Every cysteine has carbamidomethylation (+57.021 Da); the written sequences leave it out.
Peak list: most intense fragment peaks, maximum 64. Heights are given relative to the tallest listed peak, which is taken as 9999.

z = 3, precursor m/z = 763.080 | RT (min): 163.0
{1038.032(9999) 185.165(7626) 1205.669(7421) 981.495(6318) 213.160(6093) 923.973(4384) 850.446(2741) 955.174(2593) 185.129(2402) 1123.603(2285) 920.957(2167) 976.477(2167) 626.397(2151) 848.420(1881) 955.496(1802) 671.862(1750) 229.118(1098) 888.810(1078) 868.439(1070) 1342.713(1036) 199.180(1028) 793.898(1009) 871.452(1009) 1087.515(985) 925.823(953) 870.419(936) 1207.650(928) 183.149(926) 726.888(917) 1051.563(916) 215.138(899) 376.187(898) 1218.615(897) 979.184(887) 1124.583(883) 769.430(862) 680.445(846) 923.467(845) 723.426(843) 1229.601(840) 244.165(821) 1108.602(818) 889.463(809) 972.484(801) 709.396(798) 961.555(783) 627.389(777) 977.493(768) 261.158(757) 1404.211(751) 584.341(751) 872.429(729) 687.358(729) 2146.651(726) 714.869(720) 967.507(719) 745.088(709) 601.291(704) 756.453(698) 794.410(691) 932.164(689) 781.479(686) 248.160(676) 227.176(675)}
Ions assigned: y5 = 626.397 | y8 +SFT = 961.555 | y9 +F = 1108.602 | y10 +P = 1205.669 | y11 +H = 1342.713 | y11²⁺ = 671.862 | y13²⁺ +DQ[Deamidated] = 793.898 | y14²⁺ +L = 850.446 | y15²⁺ +F = 923.973 | y16²⁺ +D = 981.495 | y17²⁺ +L = 1038.032 | b2 +VL = 213.160 | y16-H2O²⁺ = 972.484 | a2 = 185.165 | int LL-CO = 199.180 | int LL = 227.176 | int LD = 229.118 | int FL = 261.158 | int LDF = 376.187
First choice: VLLDFLDQ[Deamidated]HPFSFTPLIQR
Assignment confidence: confident, 99%
Modifications: deamidation on Q8
Elemental formula: C109H163N25O29
Bonds covered: 10 of 18
Protein's organism: Homo sapiens
Precursor neutral mass: 2286.218 Da
Stretches of unproven order: V1-L2, D7-Q8, S12-T14, P15-R19

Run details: Species: Homo sapiens. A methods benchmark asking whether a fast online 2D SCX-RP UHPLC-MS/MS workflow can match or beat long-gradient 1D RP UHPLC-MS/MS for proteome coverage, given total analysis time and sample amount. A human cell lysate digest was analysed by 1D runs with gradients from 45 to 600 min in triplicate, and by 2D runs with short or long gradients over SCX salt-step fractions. Recorded for this sample: run type: fraction series; material: cell lysate tryptic digest; method: 2D SCX-RP UHPLC-MS/MS, long gradients; fraction: SCX 500 mM salt step. Digest: trypsin. Fragmentation type: HCD.